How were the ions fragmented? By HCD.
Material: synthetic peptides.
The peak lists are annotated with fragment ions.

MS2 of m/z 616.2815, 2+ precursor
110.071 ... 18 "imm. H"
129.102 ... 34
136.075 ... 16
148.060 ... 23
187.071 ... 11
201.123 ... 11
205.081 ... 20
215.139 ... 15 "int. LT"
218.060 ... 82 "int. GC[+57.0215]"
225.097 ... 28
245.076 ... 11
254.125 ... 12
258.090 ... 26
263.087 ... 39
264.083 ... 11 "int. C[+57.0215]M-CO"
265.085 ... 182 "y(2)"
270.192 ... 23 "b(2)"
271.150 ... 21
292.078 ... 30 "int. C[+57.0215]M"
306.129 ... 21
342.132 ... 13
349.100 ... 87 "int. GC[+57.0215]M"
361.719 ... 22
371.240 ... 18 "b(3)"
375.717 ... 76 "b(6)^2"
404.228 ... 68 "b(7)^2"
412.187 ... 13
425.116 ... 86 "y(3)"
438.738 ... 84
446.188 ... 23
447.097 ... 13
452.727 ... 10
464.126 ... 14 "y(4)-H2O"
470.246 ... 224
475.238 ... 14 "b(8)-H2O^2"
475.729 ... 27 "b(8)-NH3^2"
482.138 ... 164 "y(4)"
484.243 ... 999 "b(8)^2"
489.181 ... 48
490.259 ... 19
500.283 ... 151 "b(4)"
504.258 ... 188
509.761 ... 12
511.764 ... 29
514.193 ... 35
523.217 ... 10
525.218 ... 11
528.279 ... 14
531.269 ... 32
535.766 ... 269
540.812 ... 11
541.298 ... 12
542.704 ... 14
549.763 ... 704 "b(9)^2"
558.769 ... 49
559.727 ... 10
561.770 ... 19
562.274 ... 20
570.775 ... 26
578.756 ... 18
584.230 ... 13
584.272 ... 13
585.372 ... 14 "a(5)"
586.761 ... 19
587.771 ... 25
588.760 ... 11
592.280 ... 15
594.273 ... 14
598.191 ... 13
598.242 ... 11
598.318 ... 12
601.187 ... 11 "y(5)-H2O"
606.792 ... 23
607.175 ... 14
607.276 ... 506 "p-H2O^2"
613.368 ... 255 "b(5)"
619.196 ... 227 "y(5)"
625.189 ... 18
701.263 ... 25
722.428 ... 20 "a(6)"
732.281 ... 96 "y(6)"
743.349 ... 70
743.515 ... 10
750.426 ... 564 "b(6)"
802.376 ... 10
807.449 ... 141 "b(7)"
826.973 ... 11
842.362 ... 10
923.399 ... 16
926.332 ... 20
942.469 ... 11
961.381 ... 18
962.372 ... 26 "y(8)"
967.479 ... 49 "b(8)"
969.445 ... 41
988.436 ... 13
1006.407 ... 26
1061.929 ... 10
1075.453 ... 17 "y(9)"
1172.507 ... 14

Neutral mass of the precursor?
1230.548 Da [(m/z − 1.00728) × 2].

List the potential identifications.
#1 RLTELHGC[+57.0215]MD	99%

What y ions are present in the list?
y2, y3, y4, y5, y6, y8 and y9.